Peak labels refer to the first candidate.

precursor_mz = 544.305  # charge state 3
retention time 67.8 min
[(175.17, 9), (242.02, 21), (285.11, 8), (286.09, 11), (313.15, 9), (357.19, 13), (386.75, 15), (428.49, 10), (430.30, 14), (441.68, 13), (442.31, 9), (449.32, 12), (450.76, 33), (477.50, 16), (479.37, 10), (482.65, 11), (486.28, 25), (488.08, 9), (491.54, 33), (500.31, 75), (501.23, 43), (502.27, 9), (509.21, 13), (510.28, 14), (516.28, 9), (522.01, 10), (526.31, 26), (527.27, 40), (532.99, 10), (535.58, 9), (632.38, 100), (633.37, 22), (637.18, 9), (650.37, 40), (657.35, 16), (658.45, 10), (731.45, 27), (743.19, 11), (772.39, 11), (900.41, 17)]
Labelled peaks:
- 430.30: y4
- 632.38: y6 +MA
- 731.45: y7 +V
- 488.08: y9(2+) +DQ
- 477.50: y13(3+)
- 657.35: b6
- 386.75: b7(2+) +D
- 900.41: b8 +Q
- 450.76: b8(2+)
- 500.31: b9(2+) +V
- 743.19: b14(2+)
- 526.31: b5-18
- 527.27: b5-17
- 441.68: b8-18(2+)
- 491.54: b9-18(2+)
- 516.28: a5
- 637.18: b12(2+) or y12(2+)
- 772.39: b7 or y14(2+)
- 633.37: y6+i
ID: SNRVSLDQVMAALVK, probability 99%
PTMs: none; Calculated mass: 1629.8872 Da; Explained intensity: 62%; Backbone bonds with an ion: 7 of 14; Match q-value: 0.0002; Precursor neutral mass: 1629.893 Da

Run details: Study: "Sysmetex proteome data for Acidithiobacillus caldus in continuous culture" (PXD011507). Sampled organism(s): Acidithiobacillus caldus. Reference proteome of the acidophilic sulfur-oxidising bacterium Acidithiobacillus caldus grown axenically in continuous culture, part of a biomining project studying planktonic and biofilm cells of single and mixed acidophile cultures on chalcopyrite. Proteins were digested with trypsin. Spectra were recorded on LTQ Orbitrap Elite using CID fragmentation. The fragment scans are low resolution (about ±0.5 m/z).